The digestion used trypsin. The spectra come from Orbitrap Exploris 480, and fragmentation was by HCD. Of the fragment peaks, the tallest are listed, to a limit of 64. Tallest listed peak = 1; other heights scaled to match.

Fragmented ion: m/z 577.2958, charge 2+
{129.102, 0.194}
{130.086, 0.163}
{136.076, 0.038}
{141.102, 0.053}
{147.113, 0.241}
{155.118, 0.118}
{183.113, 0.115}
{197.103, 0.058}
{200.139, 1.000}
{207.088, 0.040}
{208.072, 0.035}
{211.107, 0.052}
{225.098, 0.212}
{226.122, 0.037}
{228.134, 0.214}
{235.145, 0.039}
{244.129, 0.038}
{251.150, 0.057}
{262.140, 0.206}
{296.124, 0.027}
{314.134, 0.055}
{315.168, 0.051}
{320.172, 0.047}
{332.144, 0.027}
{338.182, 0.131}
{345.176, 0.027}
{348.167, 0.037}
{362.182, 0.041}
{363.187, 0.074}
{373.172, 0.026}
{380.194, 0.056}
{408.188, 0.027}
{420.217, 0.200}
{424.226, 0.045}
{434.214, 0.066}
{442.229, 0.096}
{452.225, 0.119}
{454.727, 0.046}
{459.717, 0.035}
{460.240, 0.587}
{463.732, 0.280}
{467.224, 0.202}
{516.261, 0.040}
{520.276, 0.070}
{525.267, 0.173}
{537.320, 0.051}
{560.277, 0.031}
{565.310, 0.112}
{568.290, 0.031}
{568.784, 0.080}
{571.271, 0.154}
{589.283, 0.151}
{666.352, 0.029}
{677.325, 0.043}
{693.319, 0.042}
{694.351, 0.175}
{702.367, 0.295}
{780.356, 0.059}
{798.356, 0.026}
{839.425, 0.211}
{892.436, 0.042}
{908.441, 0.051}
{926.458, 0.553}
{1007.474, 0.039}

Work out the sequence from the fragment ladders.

Precursor at m/z 577.2958 and 2+, hence neutral mass 1152.577 Da.

y series read C-terminus first; origin at water plus a proton (19.018):
y1 147.113: +128.095 = K
y2 262.140: +115.027 = D
y3 363.187: +101.047 = T
y4 460.240: +97.053 = P
y5 589.283: +129.043 = E
y6 702.367: +113.084 = L/I
y7 839.425: +137.058 = H
y8 926.458: +87.033 = S
From the last y ion up to MH+: 227.13 = a gap (could be A + R, or L/I + N, or Q + V, in either order)

Start at 1.007 (a proton) and follow the b series from the N-terminus:
b2 228.134: +227.127 = a gap (could be A + R, or L/I + N, or Q + V, in either order)
b3 315.168: +87.034 = S
b4 452.225: +137.057 = H
b5 565.310: +113.085 = L/I
b6 694.351: +129.041 = E
b? 1007.474: +313.123 = a stretch of undetermined residues
Spacing between the final b ion and MH+ minus water: 128.10 = K

The steps fix <227.127>SHLEPTDK, where a mass stands for residues that they leave open. Leu and Ile weigh the same, so both are written L.

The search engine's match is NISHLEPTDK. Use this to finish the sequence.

Gap 227.127 -> NI (227.127)
Whole peptide: calculated 1152.578 Da, measured 1152.577.

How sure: 99%
What each peak is: y1-H2O = 129.10, y1-NH3 = 130.09, y1 = 147.11, int(SH-CO) = 197.10, a2 = 200.14, int(SH-H2O) = 207.09, b2-NH3 = 211.11, int(SH) = 225.10, b2 = 228.13, y2-H2O = 244.13, int(HL) = 251.15, y2 = 262.14, int(PTD-H2O) = 296.12, int(PTD) = 314.13, b3 = 315.17, int(ISH-H2O) = 320.17, int(ISH) = 338.18, y3-H2O = 345.18, int(HLE-H2O) = 362.18, y3 = 363.19, int(HLE) = 380.19, y7 2+ = 420.22, b4-H2O = 434.21, y4-H2O = 442.23, b4 = 452.23, y8-H2O 2+ = 454.73, y4 = 460.24, y8 2+ = 463.73, int(SHLE) = 467.22, y9 2+ = 520.28, b5 = 565.31, precursor-H2O 2+ = 568.29, precursor-NH3 2+ = 568.78, y5-H2O = 571.27, y5 = 589.28, a6 = 666.35, b6-NH3 = 677.33, b6 = 694.35, y6 = 702.37, y7 = 839.43, y8-H2O = 908.44, y8 = 926.46, b9 = 1007.47